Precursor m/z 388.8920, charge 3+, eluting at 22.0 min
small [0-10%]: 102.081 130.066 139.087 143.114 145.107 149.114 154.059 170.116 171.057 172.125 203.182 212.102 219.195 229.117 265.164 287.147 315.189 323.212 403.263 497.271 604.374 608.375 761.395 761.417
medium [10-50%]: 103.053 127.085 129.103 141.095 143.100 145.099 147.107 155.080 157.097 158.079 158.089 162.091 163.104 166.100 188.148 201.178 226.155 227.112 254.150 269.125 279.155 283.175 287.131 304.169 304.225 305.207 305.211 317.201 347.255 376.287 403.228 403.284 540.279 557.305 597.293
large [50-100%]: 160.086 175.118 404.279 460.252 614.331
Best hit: [iTRAQ8plex]-VFGPGVER
Confidence in the match: 99%
Competing matches: nothing close
Molecular formula: C46[13C]7H85N14[15N]O14
Intensity explained: 43%
Taxon: Mus musculus
Residues whose order the peaks leave open: V6-E7
Ion assignments: 158.089 y1-17 | 175.118 y1 | 212.102 internal GPG | 254.150 internal PGV | 279.155 y5^2 | 287.131 y2-17 | 305.211 cleaved tag | 376.287 a1 | 403.228 y3 | 404.279 b1 | 460.252 y4 | 540.279 y5-17 | 557.305 y5 | 597.293 y6-17 | 608.375 b3 | 614.331 y6 | 761.395 y7

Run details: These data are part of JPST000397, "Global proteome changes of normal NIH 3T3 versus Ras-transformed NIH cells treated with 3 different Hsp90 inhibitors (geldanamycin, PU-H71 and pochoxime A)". The biological material was derived from Mus musculus. Experimental condition: material: cultured fibroblast cells; time: 24 h treatment; medium: DMEM with 10% fetal bovine serum; mixed in run: normal NIH-3T3 and Ras-transformed NIH-3T3 cells treated with vehicle (DMSO), geldanamycin, PU-H71 or pochoxime A. The protein sample was treated with trypsin for digestion. Acquired on TripleTOF 5600.